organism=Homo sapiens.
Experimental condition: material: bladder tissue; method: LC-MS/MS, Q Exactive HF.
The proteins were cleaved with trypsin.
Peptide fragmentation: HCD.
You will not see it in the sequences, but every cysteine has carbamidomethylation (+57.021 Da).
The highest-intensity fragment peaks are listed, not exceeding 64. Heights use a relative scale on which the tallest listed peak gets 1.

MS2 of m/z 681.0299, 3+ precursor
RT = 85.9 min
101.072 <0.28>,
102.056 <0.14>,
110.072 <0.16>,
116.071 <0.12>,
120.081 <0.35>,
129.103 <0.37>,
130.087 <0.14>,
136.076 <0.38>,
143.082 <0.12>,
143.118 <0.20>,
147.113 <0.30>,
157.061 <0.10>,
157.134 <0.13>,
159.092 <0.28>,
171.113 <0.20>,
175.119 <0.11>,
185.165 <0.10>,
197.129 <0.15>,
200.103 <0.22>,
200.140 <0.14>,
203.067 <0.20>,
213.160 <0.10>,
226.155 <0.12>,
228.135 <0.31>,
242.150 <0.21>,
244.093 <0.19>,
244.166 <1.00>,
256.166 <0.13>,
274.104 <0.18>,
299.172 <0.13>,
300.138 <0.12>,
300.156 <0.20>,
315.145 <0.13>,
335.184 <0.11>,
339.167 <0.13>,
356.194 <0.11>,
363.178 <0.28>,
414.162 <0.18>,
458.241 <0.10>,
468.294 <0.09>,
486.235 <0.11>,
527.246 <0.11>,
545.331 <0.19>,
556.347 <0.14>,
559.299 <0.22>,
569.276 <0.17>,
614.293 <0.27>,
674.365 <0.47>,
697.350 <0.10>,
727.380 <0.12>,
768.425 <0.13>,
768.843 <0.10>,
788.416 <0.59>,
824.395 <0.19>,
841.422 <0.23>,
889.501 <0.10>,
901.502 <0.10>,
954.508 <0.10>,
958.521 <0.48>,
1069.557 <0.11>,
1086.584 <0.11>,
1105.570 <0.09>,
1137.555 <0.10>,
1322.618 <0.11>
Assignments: 147.11 y1 +K; 244.17 y2 +P; 545.33 y5 +STI; 788.42 y7 +NE; 901.50 y8 +I; 958.52 y9 +G; 1086.58 y10 +Q; 171.11 b2 +LG; 300.16 b3 +E; 486.24 b4 +W; 614.29 b5 +Q; 727.38 b6 +L; 841.42 b7 +N; 954.51 b8 +L; 129.10 y1-H2O; 130.09 y1-NH3; 226.16 y2-H2O; 1069.56 y10-NH3; 824.40 b7-NH3; 143.12 a2; 458.24 a4; 200.14 internal LN-CO; 228.14 internal LN; 242.15 internal QL; 244.09 internal NE; 299.17 internal LQG; 315.15 internal WQ; 356.19 internal QLN; 101.07 Q immonium; 102.06 E immonium; 159.09 W immonium
Proposed sequence: LGEWQLNLQGINESTIPK picked at isotope +1, probable, 90%
PTMs: none
Chemical formula: C91H146N24O29
Theoretical neutral mass: 2039.0688 Da
Backbone bonds with an ion: 13 of 17
Source protein: Serine/threonine-protein kinase mTOR (MTOR, P42345)
Position in protein: 1754-1771
Species: Homo sapiens
Neutral mass: 2040.068 Da (M+1 peak)